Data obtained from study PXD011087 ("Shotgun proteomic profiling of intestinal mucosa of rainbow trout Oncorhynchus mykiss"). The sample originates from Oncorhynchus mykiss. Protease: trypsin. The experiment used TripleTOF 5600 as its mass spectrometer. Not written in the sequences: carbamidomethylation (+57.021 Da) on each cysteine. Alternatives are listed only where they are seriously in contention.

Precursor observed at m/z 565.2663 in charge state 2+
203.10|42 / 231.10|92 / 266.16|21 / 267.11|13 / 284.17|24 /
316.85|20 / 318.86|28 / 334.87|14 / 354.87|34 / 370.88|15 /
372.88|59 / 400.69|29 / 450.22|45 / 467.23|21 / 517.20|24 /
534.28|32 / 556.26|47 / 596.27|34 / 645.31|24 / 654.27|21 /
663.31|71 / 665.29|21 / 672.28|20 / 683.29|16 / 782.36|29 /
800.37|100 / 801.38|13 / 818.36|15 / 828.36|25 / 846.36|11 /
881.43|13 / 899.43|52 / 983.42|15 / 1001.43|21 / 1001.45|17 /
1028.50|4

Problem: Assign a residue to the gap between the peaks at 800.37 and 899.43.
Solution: Subtraction gives 99.06, which matches the residue mass of valine (V) (99.07).

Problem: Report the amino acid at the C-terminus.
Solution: Lysine (K).

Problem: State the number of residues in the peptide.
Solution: The peptide has 9 residues.

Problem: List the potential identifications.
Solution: TEVHESYHK
Probability: 0.99

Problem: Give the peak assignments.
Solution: [(284.17, "y2"), (534.28, "y4"), (663.31, "y5"), (800.37, "y6"), (400.69, "y6++"), (899.43, "y7"), (450.22, "y7++"), (1028.50, "y8"), (231.10, "b2"), (467.23, "b4"), (596.27, "b5"), (683.29, "b6"), (846.36, "b7"), (983.42, "b8"), (266.16, "y2-H2O"), (645.31, "y5-H2O"), (782.36, "y6-H2O"), (881.43, "y7-H2O"), (665.29, "b6-H2O"), (828.36, "b7-H2O"), (203.10, "a2"), (556.26, "parent-H2O++"), (267.11, "internal HE")]

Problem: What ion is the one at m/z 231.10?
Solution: Identity of m/z 231.10: b2 - the first 2 residues (TE), charge 1+.